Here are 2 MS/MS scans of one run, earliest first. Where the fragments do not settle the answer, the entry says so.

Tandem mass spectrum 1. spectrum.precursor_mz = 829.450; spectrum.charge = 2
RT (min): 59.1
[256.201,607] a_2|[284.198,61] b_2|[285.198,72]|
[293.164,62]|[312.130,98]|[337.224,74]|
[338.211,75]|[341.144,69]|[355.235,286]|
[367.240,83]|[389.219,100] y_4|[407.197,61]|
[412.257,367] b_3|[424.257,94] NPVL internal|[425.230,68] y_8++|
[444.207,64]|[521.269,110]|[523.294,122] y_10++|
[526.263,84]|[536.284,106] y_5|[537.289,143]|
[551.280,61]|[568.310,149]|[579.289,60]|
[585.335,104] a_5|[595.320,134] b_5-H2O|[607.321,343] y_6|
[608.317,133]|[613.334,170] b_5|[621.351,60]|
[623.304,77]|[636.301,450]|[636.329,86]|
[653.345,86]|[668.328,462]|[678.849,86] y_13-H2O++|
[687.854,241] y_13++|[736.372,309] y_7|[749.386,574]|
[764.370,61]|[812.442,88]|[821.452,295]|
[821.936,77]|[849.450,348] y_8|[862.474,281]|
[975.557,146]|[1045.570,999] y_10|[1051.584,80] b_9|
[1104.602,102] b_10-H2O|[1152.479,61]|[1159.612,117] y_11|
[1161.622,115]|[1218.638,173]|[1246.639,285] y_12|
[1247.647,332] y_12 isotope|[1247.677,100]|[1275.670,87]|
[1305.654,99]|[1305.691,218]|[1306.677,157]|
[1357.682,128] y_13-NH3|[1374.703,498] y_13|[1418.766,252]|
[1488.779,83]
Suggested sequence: (+57.02)-LLQSNPVLEAFGNAK
How sure: 70%
Neutral mass: 1656.885 Da

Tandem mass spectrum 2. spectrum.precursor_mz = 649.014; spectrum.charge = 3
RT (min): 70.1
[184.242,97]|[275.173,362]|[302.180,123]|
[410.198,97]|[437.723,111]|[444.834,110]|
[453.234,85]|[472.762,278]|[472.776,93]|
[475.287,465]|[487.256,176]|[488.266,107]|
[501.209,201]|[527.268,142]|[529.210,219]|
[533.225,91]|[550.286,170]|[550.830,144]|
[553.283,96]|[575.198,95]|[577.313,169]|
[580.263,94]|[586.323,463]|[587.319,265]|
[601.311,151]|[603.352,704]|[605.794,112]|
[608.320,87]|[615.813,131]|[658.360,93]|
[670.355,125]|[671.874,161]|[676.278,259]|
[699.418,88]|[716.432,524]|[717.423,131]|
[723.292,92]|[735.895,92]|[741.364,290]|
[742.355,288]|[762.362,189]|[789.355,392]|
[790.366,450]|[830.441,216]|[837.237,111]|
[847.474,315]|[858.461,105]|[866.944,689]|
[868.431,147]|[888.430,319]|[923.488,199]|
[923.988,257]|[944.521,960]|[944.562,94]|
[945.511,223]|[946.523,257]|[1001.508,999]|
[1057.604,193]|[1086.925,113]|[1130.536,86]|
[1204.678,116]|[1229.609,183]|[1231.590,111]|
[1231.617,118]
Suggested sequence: no peptide assigned
Neutral mass: 1944.020 Da

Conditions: Species sampled: Homo sapiens. Sample conditions: strain: FreeStyle 293-F; material: cells; treatment: vehicle (DMSO); time: 10 min. Proteolysis: trypsin.